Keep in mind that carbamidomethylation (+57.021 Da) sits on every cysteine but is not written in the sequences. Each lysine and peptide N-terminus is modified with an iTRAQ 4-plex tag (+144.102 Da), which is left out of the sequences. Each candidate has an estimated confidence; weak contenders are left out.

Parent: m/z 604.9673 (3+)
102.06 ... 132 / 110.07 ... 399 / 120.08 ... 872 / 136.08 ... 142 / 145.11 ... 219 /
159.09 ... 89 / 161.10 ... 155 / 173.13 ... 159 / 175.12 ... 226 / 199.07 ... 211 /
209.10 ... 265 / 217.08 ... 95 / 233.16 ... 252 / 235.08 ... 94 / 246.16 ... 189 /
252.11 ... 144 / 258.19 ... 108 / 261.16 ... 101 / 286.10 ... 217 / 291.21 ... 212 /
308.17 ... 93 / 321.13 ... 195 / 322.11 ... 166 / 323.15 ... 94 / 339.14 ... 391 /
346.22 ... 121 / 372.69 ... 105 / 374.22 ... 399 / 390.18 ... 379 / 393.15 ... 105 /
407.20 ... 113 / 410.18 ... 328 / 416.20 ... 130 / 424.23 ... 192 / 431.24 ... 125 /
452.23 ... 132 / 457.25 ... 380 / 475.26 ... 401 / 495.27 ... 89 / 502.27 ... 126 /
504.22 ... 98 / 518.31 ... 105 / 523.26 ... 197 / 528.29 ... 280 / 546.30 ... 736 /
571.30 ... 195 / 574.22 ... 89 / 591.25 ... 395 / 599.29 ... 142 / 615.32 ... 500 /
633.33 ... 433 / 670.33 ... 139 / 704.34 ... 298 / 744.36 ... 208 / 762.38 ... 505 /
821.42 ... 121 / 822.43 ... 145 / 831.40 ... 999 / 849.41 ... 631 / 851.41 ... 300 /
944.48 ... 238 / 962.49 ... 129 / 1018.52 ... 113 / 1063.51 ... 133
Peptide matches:
1. TGATASESLFISNHAY: 99%
Modifications: only the fixed ones
Calculated monoisotopic mass: 1811.8812 Da
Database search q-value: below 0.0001
Organism: Mus musculus
Fragment annotation:
b8-H2O: 831.40
immonium F: 120.08
b5: 546.30
b8: 849.41
b7: 762.38
b6-H2O: 615.32
b6: 633.33
b4: 475.26
immonium H: 110.07
b3: 374.22
y5: 591.25
internal-SNH: 339.14
b4-H2O: 457.25
y3: 390.18
internal-SNHA: 410.18
y7: 851.41
y6: 704.34
b5-H2O: 528.29
internal-HA: 209.10
internal-LF-CO: 233.16
b9-H2O: 944.48
cleaved tag: 145.11
internal-SE-H2O: 199.07
b7-H2O: 744.36
internal-SNH-H2O: 321.13
b1: 246.16
internal-NH: 252.11
immonium Y: 136.08
precursor-NH3 3+: 599.29
immonium E: 102.06
internal-ISNH: 452.23
b9: 962.49
a3: 346.22
a5: 518.31
internal-LF: 261.16
y4: 504.22
internal-SE: 217.08
internal-NHA: 323.15
y5-NH3: 574.22

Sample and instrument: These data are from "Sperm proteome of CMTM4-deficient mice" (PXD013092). This sample is of Mus musculus origin. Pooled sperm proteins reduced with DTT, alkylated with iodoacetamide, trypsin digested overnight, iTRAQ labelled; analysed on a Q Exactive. Conditions of this sample: material: sperm; itraq mix: Cmtm4 knockout and wild type. The enzyme used for digestion was trypsin. Acquisition was done on Q Exactive.